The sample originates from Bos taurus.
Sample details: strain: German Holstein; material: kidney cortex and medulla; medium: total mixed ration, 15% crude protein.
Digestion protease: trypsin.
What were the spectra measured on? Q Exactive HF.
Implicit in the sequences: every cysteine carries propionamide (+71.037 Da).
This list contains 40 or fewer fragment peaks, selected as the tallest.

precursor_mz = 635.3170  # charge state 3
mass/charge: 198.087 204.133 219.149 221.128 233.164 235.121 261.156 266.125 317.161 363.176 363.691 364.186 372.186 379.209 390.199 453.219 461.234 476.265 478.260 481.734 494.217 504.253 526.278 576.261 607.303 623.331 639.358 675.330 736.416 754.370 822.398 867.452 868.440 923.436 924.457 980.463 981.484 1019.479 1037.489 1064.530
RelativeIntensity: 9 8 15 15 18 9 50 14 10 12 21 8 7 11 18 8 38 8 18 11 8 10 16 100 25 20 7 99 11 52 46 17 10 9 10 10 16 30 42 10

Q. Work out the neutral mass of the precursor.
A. Take the m/z, subtract 1.00728, multiply what remains by 3, and you get 1902.929 Da.

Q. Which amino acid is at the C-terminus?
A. Lysine, written K.

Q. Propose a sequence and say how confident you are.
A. MPHQLFIGGTFVDAEGGK, probability 99%

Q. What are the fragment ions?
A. 204.13 = y2, 235.12 = int. PH, 261.16 = y3, 266.13 = int. HQ, 363.18 = int. PHQ, 372.19 = y4-H2O, 379.21 = int. HQL, 390.20 = y4, 453.22 = y9-H2O^2+, 461.23 = y5, 481.73 = y10-H2O^2+, 494.22 = b4, 526.28 = int. HQLF, 576.26 = y6, 607.30 = b5, 623.33 = int. PHQLF, 675.33 = y7, 736.42 = int. PHQLFI, 754.37 = b6, 822.40 = y8, 867.45 = b7, 923.44 = y9, 980.46 = y10, 1019.48 = y11-H2O, 1037.49 = y11, 1064.53 = b10-H2O